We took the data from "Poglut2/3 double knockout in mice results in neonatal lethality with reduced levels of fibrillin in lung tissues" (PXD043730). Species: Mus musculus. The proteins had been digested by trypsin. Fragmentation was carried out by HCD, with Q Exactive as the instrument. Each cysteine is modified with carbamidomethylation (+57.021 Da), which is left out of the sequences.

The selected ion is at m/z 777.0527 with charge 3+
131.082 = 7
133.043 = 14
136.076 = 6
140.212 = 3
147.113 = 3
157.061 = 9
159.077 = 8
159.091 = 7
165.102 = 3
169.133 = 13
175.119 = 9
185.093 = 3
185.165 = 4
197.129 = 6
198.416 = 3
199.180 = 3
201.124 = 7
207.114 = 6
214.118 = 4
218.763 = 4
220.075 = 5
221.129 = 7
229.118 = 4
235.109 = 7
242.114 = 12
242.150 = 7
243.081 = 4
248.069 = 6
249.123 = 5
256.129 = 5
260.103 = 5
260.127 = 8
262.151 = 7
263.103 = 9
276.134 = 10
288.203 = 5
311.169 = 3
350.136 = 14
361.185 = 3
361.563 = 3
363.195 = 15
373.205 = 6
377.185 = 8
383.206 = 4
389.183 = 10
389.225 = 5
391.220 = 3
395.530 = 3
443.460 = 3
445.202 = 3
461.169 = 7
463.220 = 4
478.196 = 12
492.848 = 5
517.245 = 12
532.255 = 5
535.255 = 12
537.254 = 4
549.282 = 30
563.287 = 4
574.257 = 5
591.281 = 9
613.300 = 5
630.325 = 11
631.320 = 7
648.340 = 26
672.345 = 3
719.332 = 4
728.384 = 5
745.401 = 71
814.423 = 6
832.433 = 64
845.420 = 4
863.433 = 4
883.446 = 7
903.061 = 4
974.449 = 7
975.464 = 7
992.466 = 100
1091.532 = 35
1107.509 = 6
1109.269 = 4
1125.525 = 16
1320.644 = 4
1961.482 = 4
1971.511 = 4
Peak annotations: y1 (175.119), y2 (262.151), y3 (363.195), y4 (549.282), y6 (745.401), y6²⁺ (373.205), y7 (832.433), y8 (992.466), y9 (1091.532), b2 (159.077), b3 (260.127), b5 (535.255), b6 (648.340), b8 (863.433), b10 (1125.525), y4-NH3 (532.255), y6-NH3 (728.384), y7-H2O (814.423), y8-H2O (974.449), b3-H2O (242.114), b4-H2O (389.183), b5-H2O (517.245), b6-H2O (630.325), b6-NH3 (631.320), b8-H2O (845.420), b10-H2O (1107.509), b12-NH3 (1320.644), a2 (131.082), internal PV-CO (169.133), internal SP (185.093), internal PV (197.129), internal DI-CO (201.124), internal SF-CO (207.114), internal CS-CO (220.075), internal TF-CO (221.129), internal DI (229.118), internal SF (235.109), internal QI (242.150), internal CS (248.069), internal TF (249.123), internal FD (263.103), internal FQ (276.134), internal SFD (350.136), internal TFQ (377.185), internal SFDI (463.220), internal QSFD (478.196), C(cam) immonium (133.043), W immonium (159.091)
Best candidate: SATFQIQSFDIVCSPVWTSR
ID confidence: confident, 99%
PTMs: only the fixed ones
Calculated mass: 2328.1209 Da
Share of listed intensity explained: 80%
Protein match: Collagen alpha-1(XII) chain (Col12a1, Q60847)
Residues: 2700-2719
Species: Mus musculus
Observed mass: 2328.136 Da
Residues whose order the peaks leave open: S1-A2, F4-Q5, Q7-S8, F9-D10, P15-V16